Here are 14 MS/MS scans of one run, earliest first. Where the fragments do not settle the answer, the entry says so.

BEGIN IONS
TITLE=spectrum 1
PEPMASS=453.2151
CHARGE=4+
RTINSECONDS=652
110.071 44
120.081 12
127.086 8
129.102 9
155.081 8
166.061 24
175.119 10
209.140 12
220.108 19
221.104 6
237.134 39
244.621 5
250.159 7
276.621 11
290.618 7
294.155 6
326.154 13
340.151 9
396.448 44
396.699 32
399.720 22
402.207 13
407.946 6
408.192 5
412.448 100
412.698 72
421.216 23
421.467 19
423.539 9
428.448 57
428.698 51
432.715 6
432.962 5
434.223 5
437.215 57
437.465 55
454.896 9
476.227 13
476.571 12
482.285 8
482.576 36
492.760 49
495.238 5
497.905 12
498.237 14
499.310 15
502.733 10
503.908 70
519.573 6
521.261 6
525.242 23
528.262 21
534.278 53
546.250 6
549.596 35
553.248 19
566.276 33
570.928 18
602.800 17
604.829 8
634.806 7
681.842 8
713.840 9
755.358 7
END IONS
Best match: VHM(ox)GTHM(ox)WNNAPARR
Match confidence: 99%
PTMs: oxidation on M3 and oxidation on M7
Matched peaks: 175.119 = y1 | 499.310 = y4 | 250.159 = y4²⁺ | 399.720 = y7²⁺ | 492.760 = y8²⁺ | 566.276 = y9²⁺ | 634.806 = y10²⁺ | 423.539 = y10³⁺ | 713.840 = y12²⁺ | 476.227 = y12³⁺ | 525.242 = y13³⁺ | 570.928 = y14³⁺ | 428.448 = y14⁴⁺ | 237.134 = b2 | 340.151 = b6²⁺ | 482.285 = y4-NH3 | 534.278 = y9-CH4SO²⁺ | 602.800 = y10-CH4SO²⁺ | 681.842 = y12-CH4SO²⁺ | 209.140 = a2 | 437.215 = precursor-CH4SO⁴⁺ | 110.071 = immonium H | 428.698 = y14⁴⁺ iso1 | 437.465 = precursor-CH4SO⁴⁺ iso1

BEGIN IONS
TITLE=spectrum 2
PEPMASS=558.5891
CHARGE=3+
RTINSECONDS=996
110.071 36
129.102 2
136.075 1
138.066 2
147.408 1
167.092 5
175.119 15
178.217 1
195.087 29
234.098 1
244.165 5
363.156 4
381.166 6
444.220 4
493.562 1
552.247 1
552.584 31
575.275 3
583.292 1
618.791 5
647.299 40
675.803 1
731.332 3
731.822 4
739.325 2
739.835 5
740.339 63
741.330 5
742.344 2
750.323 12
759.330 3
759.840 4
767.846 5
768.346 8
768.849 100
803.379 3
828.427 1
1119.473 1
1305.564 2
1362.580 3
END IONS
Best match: HGWGSGSNAGYRGPDR
Match confidence: 90%
PTMs: none
Matched peaks: 175.119 = y1 | 444.220 = y4 | 575.275 = y11²⁺ | 618.791 = y12²⁺ | 647.299 = y13²⁺ | 740.339 = y14²⁺ | 768.849 = y15²⁺ | 195.087 = b2 | 381.166 = b3 | 750.323 = b15²⁺ | 583.292 = y5-NH3 | 803.379 = y7-NH3 | 731.332 = y14-H2O²⁺ | 731.822 = y14-NH3²⁺ | 759.840 = y15-H2O²⁺ | 363.156 = b3-H2O | 167.092 = a2 | 552.584 = precursor-H2O³⁺ | 110.071 = immonium H | 136.075 = immonium Y

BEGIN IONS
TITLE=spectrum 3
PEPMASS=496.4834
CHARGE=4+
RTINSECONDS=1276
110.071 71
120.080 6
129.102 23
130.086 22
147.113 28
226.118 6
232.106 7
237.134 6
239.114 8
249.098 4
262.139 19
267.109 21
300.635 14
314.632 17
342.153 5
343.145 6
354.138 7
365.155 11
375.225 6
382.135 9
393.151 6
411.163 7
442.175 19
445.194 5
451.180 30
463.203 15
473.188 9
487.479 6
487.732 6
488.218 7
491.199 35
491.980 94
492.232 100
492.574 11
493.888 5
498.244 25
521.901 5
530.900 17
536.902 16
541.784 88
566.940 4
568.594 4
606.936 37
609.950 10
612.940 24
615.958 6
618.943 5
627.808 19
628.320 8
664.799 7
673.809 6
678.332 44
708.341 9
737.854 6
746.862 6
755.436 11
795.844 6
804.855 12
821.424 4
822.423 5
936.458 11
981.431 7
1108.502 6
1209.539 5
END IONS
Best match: HESHHTGDFRFQEIDK
Match confidence: 99%
PTMs: none
Matched peaks: 147.113 = y1 | 262.139 = y2 | 375.225 = y3 | 541.784 = y8²⁺ | 627.808 = y10²⁺ | 678.332 = y11²⁺ | 746.862 = y12²⁺ | 498.244 = y12³⁺ | 615.958 = y15³⁺ | 267.109 = b2 | 354.138 = b3 | 491.199 = b4 | 314.632 = b5²⁺ | 365.155 = b6²⁺ | 451.180 = b8²⁺ | 493.888 = b12³⁺ | 804.855 = b13²⁺ | 536.902 = b13³⁺ | 612.940 = b15³⁺ | 129.102 = y1-H2O | 130.086 = y1-NH3 | 737.854 = y12-H2O²⁺ | 249.098 = b2-H2O | 473.188 = b4-H2O | 442.175 = b8-H2O²⁺ | 795.844 = b13-H2O²⁺ | 239.114 = a2 | 463.203 = a4 | 491.980 = precursor-H2O⁴⁺ | 411.163 = internal HTGD | 110.071 = immonium H | 120.080 = immonium F | 492.232 = precursor-H2O⁴⁺ iso1 | 628.320 = y10²⁺ iso1

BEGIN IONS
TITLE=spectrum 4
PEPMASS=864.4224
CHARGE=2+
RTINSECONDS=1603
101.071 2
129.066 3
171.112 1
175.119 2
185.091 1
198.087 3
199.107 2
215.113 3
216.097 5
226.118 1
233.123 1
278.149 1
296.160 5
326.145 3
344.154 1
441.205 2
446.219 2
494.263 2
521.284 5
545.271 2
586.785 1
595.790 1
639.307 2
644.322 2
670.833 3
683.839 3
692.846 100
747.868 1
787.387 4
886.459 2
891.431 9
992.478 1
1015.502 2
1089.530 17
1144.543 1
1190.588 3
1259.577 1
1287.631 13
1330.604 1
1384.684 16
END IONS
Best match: GASQPPTPTPASDAFQR
Match confidence: 99%
PTMs: none
Matched peaks: 175.119 = y1 | 521.284 = y4 | 891.431 = y8 | 446.219 = y8²⁺ | 992.478 = y9 | 1089.530 = y10 | 545.271 = y10²⁺ | 1190.588 = y11 | 595.790 = y11²⁺ | 1287.631 = y12 | 644.322 = y12²⁺ | 1384.684 = y13 | 692.846 = y13²⁺ | 129.066 = b2 | 216.097 = b3 | 344.154 = b4 | 441.205 = b5 | 639.307 = b7 | 586.785 = y11-H2O²⁺ | 683.839 = y13-H2O²⁺ | 747.868 = y14-H2O²⁺ | 198.087 = b3-H2O | 326.145 = b4-H2O | 101.071 = a2 | 171.112 = internal PT-CO | 199.107 = internal PT | 226.118 = internal QP | 278.149 = internal PPT-H2O | 296.160 = internal PPT | 494.263 = internal PPTPT

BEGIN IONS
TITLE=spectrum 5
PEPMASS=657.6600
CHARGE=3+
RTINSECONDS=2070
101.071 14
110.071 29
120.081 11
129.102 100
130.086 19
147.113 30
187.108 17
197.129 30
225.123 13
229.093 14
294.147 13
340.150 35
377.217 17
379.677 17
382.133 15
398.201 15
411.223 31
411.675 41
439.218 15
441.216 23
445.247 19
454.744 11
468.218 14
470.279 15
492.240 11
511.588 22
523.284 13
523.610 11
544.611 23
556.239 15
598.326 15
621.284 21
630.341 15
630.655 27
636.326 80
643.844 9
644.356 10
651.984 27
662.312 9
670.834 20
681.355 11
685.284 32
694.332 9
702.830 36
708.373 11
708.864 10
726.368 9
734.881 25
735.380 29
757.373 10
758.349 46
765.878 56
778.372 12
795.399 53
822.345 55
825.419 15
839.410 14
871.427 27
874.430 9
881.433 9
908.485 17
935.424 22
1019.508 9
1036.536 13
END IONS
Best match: (pyro)-QIDVKNNLQIHEDFM(ox)K
Match confidence: 99%
PTMs: cyclisation to pyroglutamate on the N-terminus and oxidation on M15
Matched peaks: 147.113 = y1 | 294.147 = y2 | 441.216 = y3 | 556.239 = y4 | 685.284 = y5 | 822.345 = y6 | 411.675 = y6²⁺ | 935.424 = y7 | 468.218 = y7²⁺ | 702.830 = y11²⁺ | 544.611 = y13³⁺ | 225.123 = b2 | 340.150 = b3 | 439.218 = b4 | 681.355 = b6 | 795.399 = b7 | 398.201 = b7²⁺ | 908.485 = b8 | 454.744 = b8²⁺ | 1036.536 = b9 | 643.844 = b11²⁺ | 708.373 = b12²⁺ | 765.878 = b13²⁺ | 839.410 = b14²⁺ | 129.102 = y1-H2O | 130.086 = y1-NH3 | 377.217 = y3-CH4SO | 492.240 = y4-CH4SO | 621.284 = y5-CH4SO | 758.349 = y6-CH4SO | 379.677 = y6-CH4SO²⁺ | 871.427 = y7-CH4SO | 670.834 = y11-CH4SO²⁺ | 778.372 = b7-NH3 | 1019.508 = b9-NH3 | 757.373 = b13-NH3²⁺ | 197.129 = a2 | 411.223 = a4 | 636.326 = precursor-CH4SO³⁺ | 651.984 = precursor-NH3³⁺ | 229.093 = internal NN | 382.133 = internal HED | 101.071 = immonium Q | 110.071 = immonium H | 120.081 = immonium F | 644.356 = b11²⁺ iso1 | 708.864 = b12²⁺ iso1

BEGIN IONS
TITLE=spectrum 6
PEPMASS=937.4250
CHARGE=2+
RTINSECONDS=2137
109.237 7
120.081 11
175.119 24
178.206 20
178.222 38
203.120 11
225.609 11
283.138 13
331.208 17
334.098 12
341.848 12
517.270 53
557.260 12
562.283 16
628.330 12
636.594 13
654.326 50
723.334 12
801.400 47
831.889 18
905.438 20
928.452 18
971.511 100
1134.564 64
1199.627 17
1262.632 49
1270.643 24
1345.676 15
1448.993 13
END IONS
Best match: FMGEM(ox)QYGLFHGEGVR
Match confidence: 50%
Alternative assignments: FM(ox)GEMQYGLFHGEGVR - 45%
Matched peaks (top candidate): 175.119 = y1 | 331.208 = y3 | 517.270 = y5 | 654.326 = y6 | 801.400 = y7 | 971.511 = y9 | 1134.564 = y10 | 1262.632 = y11 | 1345.676 = y12-CH4SO | 120.081 = immonium F

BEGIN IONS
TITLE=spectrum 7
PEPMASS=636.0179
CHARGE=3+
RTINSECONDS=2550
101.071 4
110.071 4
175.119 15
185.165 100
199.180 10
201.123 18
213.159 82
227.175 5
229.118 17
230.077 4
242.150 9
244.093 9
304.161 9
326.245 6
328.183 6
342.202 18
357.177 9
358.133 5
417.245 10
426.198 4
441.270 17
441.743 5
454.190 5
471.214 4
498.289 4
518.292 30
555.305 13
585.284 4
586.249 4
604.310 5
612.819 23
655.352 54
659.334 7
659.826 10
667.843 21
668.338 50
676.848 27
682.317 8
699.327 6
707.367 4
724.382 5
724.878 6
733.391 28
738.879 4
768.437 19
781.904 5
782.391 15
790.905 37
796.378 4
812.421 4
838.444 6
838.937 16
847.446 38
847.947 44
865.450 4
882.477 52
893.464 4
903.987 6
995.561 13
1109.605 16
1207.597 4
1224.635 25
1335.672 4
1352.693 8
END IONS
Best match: VLLDIQDNINIHTIER
Match confidence: 99%
PTMs: none
Matched peaks: 175.119 = y1 | 304.161 = y2 | 417.245 = y3 | 518.292 = y4 | 655.352 = y5 | 328.183 = y5²⁺ | 768.437 = y6 | 882.477 = y7 | 441.743 = y7²⁺ | 995.561 = y8 | 498.289 = y8²⁺ | 1109.605 = y9 | 555.305 = y9²⁺ | 1224.635 = y10 | 612.819 = y10²⁺ | 1352.693 = y11 | 676.848 = y11²⁺ | 733.391 = y12²⁺ | 790.905 = y13²⁺ | 847.446 = y14²⁺ | 903.987 = y15²⁺ | 213.159 = b2 | 326.245 = b3 | 441.270 = b4 | 865.450 = y7-NH3 | 1207.597 = y10-NH3 | 604.310 = y10-NH3²⁺ | 1335.672 = y11-NH3 | 667.843 = y11-H2O²⁺ | 668.338 = y11-NH3²⁺ | 724.382 = y12-H2O²⁺ | 724.878 = y12-NH3²⁺ | 781.904 = y13-H2O²⁺ | 782.391 = y13-NH3²⁺ | 838.444 = y14-H2O²⁺ | 838.937 = y14-NH3²⁺ | 893.464 = b8-H2O | 185.165 = a2 | 199.180 = internal LL-CO | 201.123 = internal LD-CO | 227.175 = internal LL | 229.118 = internal LD | 230.077 = internal DN | 242.150 = internal IQ | 244.093 = internal QD | 342.202 = internal LLD | 357.177 = internal DIQ | 358.133 = internal QDN | 471.214 = internal IQDN | 101.071 = immonium Q | 110.071 = immonium H | 847.947 = y14²⁺ iso1

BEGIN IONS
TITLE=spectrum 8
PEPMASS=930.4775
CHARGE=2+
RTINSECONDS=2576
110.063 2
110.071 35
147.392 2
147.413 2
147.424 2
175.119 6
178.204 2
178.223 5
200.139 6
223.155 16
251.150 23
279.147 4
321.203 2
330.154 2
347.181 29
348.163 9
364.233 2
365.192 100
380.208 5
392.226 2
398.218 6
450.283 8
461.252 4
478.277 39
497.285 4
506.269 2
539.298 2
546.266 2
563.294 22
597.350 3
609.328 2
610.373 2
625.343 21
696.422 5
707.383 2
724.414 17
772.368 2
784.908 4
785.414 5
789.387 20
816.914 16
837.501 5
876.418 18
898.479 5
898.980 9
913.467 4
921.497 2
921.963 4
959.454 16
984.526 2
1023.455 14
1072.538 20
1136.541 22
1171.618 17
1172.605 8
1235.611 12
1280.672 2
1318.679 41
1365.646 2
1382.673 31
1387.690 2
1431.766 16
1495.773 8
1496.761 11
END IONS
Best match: NLHIFVIM(ox)SPEGPSFR
Match confidence: 99%
PTMs: oxidation on M8
Matched peaks: 175.119 = y1 | 506.269 = y4 | 563.294 = y5 | 789.387 = y7 | 876.418 = y8 | 1023.455 = y9 | 1136.541 = y10 | 1235.611 = y11 | 1382.673 = y12 | 1495.773 = y13 | 816.914 = y14²⁺ | 365.192 = b3 | 478.277 = b4 | 625.343 = b5 | 724.414 = b6 | 837.501 = b7 | 984.526 = b8 | 546.266 = y5-NH3 | 772.368 = y7-NH3 | 959.454 = y9-CH4SO | 1072.538 = y10-CH4SO | 1171.618 = y11-CH4SO | 1318.679 = y12-CH4SO | 1365.646 = y12-NH3 | 1431.766 = y13-CH4SO | 784.908 = y14-CH4SO²⁺ | 347.181 = b3-H2O | 348.163 = b3-NH3 | 461.252 = b4-NH3 | 707.383 = b6-NH3 | 200.139 = a2 | 450.283 = a4 | 597.350 = a5 | 696.422 = a6 | 898.479 = precursor-CH4SO²⁺ | 921.963 = precursor-NH3²⁺ | 223.155 = internal LH-CO | 251.150 = internal LH | 364.233 = internal LHI | 398.218 = internal HIF | 497.285 = internal HIFV | 110.071 = immonium H | 785.414 = y14-CH4SO²⁺ iso1 | 898.980 = precursor-CH4SO²⁺ iso1 | 1172.605 = y11-CH4SO iso1 | 1496.761 = y13 iso1

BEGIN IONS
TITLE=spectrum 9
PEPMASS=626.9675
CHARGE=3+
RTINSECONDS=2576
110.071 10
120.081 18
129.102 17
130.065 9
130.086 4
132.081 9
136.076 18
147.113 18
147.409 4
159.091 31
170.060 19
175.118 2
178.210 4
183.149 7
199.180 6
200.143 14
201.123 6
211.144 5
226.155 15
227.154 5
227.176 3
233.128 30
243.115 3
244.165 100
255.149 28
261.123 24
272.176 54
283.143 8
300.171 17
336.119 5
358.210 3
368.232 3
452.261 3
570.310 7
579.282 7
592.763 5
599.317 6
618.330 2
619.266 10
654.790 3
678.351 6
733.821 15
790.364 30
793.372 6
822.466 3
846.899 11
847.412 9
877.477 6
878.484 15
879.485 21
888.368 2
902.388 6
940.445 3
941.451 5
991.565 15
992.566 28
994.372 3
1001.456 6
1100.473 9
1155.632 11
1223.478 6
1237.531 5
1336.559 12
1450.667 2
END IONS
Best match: WLLSAAHC(cam)FDVYGDPK
Match confidence: 99%
PTMs: carbamidomethylation on C8
Matched peaks: 147.113 = y1 | 244.165 = y2 | 579.282 = y5 | 678.351 = y6 | 793.372 = y7 | 940.445 = y8 | 1100.473 = y9 | 1237.531 = y10 | 619.266 = y10²⁺ | 654.790 = y11²⁺ | 733.821 = y13²⁺ | 790.364 = y14²⁺ | 846.899 = y15²⁺ | 300.171 = b2 | 129.102 = y1-H2O | 130.086 = y1-NH3 | 226.155 = y2-H2O | 272.176 = a2 | 199.180 = internal LL-CO | 201.123 = internal LS | 227.176 = internal LL | 336.119 = internal YGD | 110.071 = immonium H | 120.081 = immonium F | 136.076 = immonium Y | 159.091 = immonium W | 227.154 = y2-H2O iso1 | 847.412 = y15²⁺ iso1

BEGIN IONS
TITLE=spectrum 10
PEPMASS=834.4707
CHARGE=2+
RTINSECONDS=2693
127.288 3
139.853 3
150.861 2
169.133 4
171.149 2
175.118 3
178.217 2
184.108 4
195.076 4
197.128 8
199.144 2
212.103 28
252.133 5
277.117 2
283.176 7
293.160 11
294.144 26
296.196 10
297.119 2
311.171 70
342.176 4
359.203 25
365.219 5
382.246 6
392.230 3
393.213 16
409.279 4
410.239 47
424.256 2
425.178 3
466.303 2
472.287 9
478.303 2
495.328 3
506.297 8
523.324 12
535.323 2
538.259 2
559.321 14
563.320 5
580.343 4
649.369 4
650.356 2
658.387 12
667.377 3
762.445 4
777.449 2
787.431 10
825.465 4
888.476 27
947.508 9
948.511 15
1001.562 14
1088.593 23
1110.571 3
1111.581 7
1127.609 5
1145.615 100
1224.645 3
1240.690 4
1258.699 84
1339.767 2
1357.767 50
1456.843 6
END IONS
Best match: NPVVLGSLTEVSLPSR
Match confidence: 99%
PTMs: none
Matched peaks: 175.118 = y1 | 359.203 = y3 | 472.287 = y4 | 559.321 = y5 | 658.387 = y6 | 787.431 = y7 | 888.476 = y8 | 1001.562 = y9 | 1088.593 = y10 | 1145.615 = y11 | 1258.699 = y12 | 1357.767 = y13 | 1456.843 = y14 | 777.449 = y15²⁺ | 212.103 = b2 | 311.171 = b3 | 410.239 = b4 | 523.324 = b5 | 580.343 = b6 | 667.377 = b7 | 342.176 = y3-NH3 | 1127.609 = y11-H2O | 1240.690 = y12-H2O | 1339.767 = y13-H2O | 195.076 = b2-NH3 | 293.160 = b3-H2O | 294.144 = b3-NH3 | 392.230 = b4-H2O | 393.213 = b4-NH3 | 506.297 = b5-NH3 | 563.320 = b6-NH3 | 649.369 = b7-H2O | 650.356 = b7-NH3 | 762.445 = b8-H2O | 184.108 = a2 | 283.176 = a3 | 382.246 = a4 | 495.328 = a5 | 825.465 = precursor-H2O²⁺ | 169.133 = internal PV-CO | 171.149 = internal VV-CO | 197.128 = internal PV | 199.144 = internal VV | 296.196 = internal PVV | 409.279 = internal PVVL | 466.303 = internal PVVLG

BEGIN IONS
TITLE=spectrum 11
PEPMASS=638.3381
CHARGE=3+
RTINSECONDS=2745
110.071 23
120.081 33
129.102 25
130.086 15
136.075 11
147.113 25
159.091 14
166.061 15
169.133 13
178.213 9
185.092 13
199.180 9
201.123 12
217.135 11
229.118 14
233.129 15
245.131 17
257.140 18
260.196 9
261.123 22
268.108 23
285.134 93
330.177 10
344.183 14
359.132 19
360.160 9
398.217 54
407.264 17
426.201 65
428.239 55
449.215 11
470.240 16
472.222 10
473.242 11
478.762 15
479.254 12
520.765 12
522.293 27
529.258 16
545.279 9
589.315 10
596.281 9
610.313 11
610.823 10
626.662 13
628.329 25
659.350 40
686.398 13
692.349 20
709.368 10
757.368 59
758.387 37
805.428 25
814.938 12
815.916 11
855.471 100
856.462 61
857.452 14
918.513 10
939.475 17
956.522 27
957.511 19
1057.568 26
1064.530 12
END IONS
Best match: FHLMVEVTTPVHDFLK
Match confidence: 99%
PTMs: none
Matched peaks: 147.113 = y1 | 260.196 = y2 | 407.264 = y3 | 522.293 = y4 | 659.350 = y5 | 330.177 = y5²⁺ | 855.471 = y7 | 428.239 = y7²⁺ | 956.522 = y8 | 478.762 = y8²⁺ | 1057.568 = y9 | 758.387 = y13²⁺ | 814.938 = y14²⁺ | 589.315 = y15³⁺ | 285.134 = b2 | 398.217 = b3 | 529.258 = b4 | 628.329 = b5 | 757.368 = b6 | 129.102 = y1-H2O | 130.086 = y1-NH3 | 610.313 = b5-H2O | 939.475 = b8-H2O | 470.240 = b8-H2O²⁺ | 520.765 = b9-H2O²⁺ | 257.140 = a2 | 201.123 = internal VT | 217.135 = internal LM-CO | 229.118 = internal VE | 245.131 = internal LM | 360.160 = internal MVE | 449.215 = internal PVHD | 473.242 = internal LMVE | 596.281 = internal PVHDF | 709.368 = internal PVHDFL | 110.071 = immonium H | 120.081 = immonium F | 856.462 = y7 iso1 | 857.452 = y7 iso2 | 957.511 = y8 iso1

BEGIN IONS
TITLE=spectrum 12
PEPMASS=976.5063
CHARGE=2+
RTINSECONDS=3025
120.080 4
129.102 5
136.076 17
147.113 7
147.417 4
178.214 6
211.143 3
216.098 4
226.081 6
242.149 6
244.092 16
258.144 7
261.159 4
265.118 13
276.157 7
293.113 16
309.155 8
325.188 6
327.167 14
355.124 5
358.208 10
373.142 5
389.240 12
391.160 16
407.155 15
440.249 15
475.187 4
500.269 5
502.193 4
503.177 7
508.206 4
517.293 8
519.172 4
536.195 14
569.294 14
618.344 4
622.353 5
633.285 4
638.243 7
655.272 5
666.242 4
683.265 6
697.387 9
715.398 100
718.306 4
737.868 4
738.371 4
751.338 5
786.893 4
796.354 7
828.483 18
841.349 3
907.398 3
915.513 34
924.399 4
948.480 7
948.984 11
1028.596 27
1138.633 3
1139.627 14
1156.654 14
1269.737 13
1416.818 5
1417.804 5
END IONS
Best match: YENEFLQLSLPTQLEK
Match confidence: 99%
PTMs: none
Matched peaks: 147.113 = y1 | 276.157 = y2 | 389.240 = y3 | 517.293 = y4 | 618.344 = y5 | 715.398 = y6 | 828.483 = y7 | 915.513 = y8 | 1028.596 = y9 | 1156.654 = y10 | 1269.737 = y11 | 1416.818 = y12 | 293.113 = b2 | 407.155 = b3 | 536.195 = b4 | 683.265 = b5 | 796.354 = b6 | 924.399 = b7 | 129.102 = y1-H2O | 258.144 = y2-H2O | 500.269 = y4-NH3 | 697.387 = y6-H2O | 1138.633 = y10-H2O | 1139.627 = y10-NH3 | 519.172 = b4-NH3 | 666.242 = b5-NH3 | 265.118 = a2 | 508.206 = a4 | 655.272 = a5 | 211.143 = internal LP | 216.098 = internal EN-CO | 226.081 = internal EN-H2O | 242.149 = internal LQ | 244.092 = internal EN | 261.159 = internal FL | 309.155 = internal PTQ-H2O | 327.167 = internal PTQ | 391.160 = internal NEF | 440.249 = internal LPTQ | 569.294 = internal PTQLE | 120.080 = immonium F | 136.076 = immonium Y | 1417.804 = y12 iso1

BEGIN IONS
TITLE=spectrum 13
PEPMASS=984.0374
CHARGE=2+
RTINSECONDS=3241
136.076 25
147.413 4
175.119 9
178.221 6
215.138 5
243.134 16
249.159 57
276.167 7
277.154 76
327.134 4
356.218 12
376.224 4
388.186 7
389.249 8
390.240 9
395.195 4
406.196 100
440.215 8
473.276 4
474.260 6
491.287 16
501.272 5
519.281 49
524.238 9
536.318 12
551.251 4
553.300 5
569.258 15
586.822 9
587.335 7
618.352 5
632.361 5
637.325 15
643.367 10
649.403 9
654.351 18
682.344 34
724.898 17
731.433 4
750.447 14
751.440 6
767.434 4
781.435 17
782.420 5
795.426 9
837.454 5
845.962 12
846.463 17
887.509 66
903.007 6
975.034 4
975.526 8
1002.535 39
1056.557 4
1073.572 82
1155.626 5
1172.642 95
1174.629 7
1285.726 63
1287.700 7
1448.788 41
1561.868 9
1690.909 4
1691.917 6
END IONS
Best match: YLELYIVADHTLFLTR
Match confidence: 99%
PTMs: none
Matched peaks: 175.119 = y1 | 276.167 = y2 | 389.249 = y3 | 536.318 = y4 | 649.403 = y5 | 750.447 = y6 | 887.509 = y7 | 1002.535 = y8 | 1073.572 = y9 | 1172.642 = y10 | 586.822 = y10²⁺ | 1285.726 = y11 | 643.367 = y11²⁺ | 1448.788 = y12 | 724.898 = y12²⁺ | 1561.868 = y13 | 781.435 = y13²⁺ | 1690.909 = y14 | 845.962 = y14²⁺ | 277.154 = b2 | 406.196 = b3 | 519.281 = b4 | 682.344 = b5 | 795.426 = b6 | 1691.917 = b14 | 388.186 = b3-H2O | 501.272 = b4-H2O | 837.454 = b14-H2O²⁺ | 249.159 = a2 | 491.287 = a4 | 654.351 = a5 | 767.434 = a6 | 975.034 = precursor-H2O²⁺ | 975.526 = precursor-NH3²⁺ | 215.138 = internal TL | 243.134 = internal LE | 356.218 = internal LEL | 376.224 = internal YIV | 390.240 = internal LYI | 136.076 = immonium Y | 751.440 = y6 iso1 | 846.463 = y14²⁺ iso1

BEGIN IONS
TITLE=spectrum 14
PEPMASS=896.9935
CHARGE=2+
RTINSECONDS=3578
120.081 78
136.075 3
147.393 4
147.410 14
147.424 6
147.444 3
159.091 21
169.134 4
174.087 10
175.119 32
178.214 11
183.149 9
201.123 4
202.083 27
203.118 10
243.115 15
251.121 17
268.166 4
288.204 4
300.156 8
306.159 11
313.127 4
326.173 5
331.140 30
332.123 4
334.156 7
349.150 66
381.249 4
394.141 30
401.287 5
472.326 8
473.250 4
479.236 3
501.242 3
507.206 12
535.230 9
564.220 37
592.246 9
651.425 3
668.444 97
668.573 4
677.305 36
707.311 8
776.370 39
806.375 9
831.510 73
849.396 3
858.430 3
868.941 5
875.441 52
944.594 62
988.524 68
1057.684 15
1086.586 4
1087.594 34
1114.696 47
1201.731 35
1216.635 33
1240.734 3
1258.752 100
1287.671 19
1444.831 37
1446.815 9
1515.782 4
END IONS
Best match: NSFWGSGLLYPVALLR
Match confidence: 99%
PTMs: none
Matched peaks: 175.119 = y1 | 288.204 = y2 | 401.287 = y3 | 472.326 = y4 | 668.444 = y6 | 831.510 = y7 | 944.594 = y8 | 1057.684 = y9 | 1114.696 = y10 | 1201.731 = y11 | 1258.752 = y12 | 1444.831 = y13 | 202.083 = b2 | 349.150 = b3 | 535.230 = b4 | 592.246 = b5 | 849.396 = b8 | 651.425 = y6-NH3 | 1240.734 = y12-H2O | 331.140 = b3-H2O | 332.123 = b3-NH3 | 174.087 = a2 | 268.166 = internal PVA | 306.159 = internal FW-CO | 334.156 = internal FW | 381.249 = internal PVAL | 120.081 = immonium F | 136.075 = immonium Y | 159.091 = immonium W

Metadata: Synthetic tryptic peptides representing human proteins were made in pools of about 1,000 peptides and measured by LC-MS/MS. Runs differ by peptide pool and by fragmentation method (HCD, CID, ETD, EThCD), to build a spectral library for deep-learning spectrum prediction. Experimental condition: run type: standard; material: synthetic tryptic peptide pool. Precursors were fragmented using HCD; instrument: Orbitrap Fusion ETD. Sample: chemically synthesised peptides.